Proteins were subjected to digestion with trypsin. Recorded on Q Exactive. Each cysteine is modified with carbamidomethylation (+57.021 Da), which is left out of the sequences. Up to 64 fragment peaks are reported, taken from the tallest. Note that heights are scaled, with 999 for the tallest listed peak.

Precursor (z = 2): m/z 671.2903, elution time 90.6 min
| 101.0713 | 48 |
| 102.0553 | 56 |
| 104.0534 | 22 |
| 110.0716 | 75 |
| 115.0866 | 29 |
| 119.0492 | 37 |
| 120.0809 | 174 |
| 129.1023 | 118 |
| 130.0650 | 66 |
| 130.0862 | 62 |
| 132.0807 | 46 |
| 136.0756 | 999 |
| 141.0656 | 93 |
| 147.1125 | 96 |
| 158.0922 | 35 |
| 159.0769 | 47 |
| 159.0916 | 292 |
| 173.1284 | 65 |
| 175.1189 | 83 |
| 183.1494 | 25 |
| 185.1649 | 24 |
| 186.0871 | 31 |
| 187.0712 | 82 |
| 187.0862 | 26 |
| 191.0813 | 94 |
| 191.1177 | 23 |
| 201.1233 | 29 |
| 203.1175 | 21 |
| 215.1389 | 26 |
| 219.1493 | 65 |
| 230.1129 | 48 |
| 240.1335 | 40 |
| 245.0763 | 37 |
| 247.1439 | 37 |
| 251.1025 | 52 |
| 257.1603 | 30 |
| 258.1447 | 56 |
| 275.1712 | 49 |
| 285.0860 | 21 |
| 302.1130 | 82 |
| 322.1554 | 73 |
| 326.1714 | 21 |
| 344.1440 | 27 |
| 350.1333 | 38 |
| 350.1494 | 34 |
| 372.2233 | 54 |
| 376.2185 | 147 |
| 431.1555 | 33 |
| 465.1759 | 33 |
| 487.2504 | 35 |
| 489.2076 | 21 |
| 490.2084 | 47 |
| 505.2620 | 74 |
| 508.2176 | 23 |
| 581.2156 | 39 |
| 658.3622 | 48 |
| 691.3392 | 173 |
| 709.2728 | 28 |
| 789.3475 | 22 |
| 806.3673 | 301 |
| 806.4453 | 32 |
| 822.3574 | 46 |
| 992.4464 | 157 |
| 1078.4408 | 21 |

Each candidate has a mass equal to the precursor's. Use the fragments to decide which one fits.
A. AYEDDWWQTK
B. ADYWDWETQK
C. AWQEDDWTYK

Candidate B, ADYWDWETQK.

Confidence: high
Fragment ions: 101.07 [imm(Q)], 102.06 [imm(E)], 129.10 [y1-H2O], 130.09 [y1-NH3], 136.08 [imm(Y)], 147.11 [y1], 159.08 [a2], 159.09 [imm(W)], 187.07 [b2], 230.11 [internal TQ], 257.16 [y2-H2O], 258.14 [y2-NH3], 275.17 [y2], 302.11 [internal WD], 322.16 [internal YW-CO], 350.13 [b3], 350.15 [internal YW], 376.22 [y3], 431.16 [internal DWE], 465.18 [internal DYW], 487.25 [y4-H2O], 505.26 [y4], 691.34 [y5], 789.35 [y6-NH3], 806.37 [y6], 992.45 [y7]